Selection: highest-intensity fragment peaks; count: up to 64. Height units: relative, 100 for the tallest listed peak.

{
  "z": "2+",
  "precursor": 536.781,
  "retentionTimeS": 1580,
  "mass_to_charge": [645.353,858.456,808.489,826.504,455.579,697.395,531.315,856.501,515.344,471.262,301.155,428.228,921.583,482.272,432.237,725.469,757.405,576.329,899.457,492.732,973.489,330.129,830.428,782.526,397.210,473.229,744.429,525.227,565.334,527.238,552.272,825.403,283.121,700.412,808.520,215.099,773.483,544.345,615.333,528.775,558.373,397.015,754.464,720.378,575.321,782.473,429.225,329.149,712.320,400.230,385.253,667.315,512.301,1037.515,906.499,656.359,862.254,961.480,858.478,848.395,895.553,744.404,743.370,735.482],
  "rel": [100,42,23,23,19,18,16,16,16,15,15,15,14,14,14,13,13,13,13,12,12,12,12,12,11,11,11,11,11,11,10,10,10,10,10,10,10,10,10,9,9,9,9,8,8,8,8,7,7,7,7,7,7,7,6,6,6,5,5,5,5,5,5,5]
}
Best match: VDNVVNWAR - 0.98
Modified residues: none
Formula: C47H73N15O14
Calculated mass: 1071.5461 Da
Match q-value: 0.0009
Protein match: NADH:ubiquinone oxidoreductase subunit 10 (CHLRE_12g492300v5, Q6V9B0)
Observed mass: 1071.547 Da
Residues whose order the peaks leave open: V5-N6, W7-R9
Matched peaks: y3 = 432.237, y5 = 645.353, y6 = 744.404, y7 = 858.456, y8 = 973.489, b2 = 215.099, b3 = 329.149, a3 = 301.155

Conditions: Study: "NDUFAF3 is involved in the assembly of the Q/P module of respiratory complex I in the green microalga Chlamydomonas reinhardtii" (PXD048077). The sample derives from Chlamydomonas reinhardtii. Sample details: material: purified mitochondria; extract: immunoprecipitation eluate. The proteins had been digested by trypsin. Acquisition instrument: Q Exactive.